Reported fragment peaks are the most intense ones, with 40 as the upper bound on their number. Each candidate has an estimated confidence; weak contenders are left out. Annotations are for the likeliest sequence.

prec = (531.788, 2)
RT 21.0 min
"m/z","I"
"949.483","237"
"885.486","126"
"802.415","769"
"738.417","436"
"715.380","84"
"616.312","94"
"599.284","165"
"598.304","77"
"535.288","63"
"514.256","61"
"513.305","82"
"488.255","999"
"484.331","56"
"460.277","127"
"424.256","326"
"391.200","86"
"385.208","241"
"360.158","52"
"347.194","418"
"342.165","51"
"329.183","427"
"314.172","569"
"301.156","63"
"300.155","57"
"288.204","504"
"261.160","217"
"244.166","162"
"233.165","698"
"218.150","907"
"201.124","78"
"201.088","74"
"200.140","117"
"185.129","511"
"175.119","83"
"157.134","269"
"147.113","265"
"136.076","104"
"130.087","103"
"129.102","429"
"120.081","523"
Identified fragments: 147.11 = y1 +K | 391.20 = y3 +PM[Oxidation] | 488.26 = y4 +P | 616.31 = y5 +Q | 715.38 = y6 +V | 802.42 = y7 +S | 949.48 = y8 +F | 261.16 = b2 +IF | 129.10 = y1-H2O | 130.09 = y1-NH3 | 424.26 = y4-CH4SO | 599.28 = y5-NH3 | 738.42 = y7-CH4SO | 885.49 = y8-CH4SO | 233.17 = a2 | 120.08 = immonium F
Best hit: IFSVQPPM[Oxidation]K [99%]
Mods: oxidation on M8
Cleavages seen: 7 of 8
Neutral mass: 1061.561 Da
Stretches of unproven order: P7-M8

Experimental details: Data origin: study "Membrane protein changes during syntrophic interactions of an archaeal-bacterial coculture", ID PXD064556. Species in the dataset: Nitratidesulfovibrio vulgaris str. Hildenborough and Methanococcus maripaludis S2. The sample: treatment: monoculture; material: whole cells; medium: CCMA medium, anaerobic, 37 °C; time: stationary phase. Protease: trypsin. The instrument was Orbitrap Exploris 480, and the fragmentation method was HCD.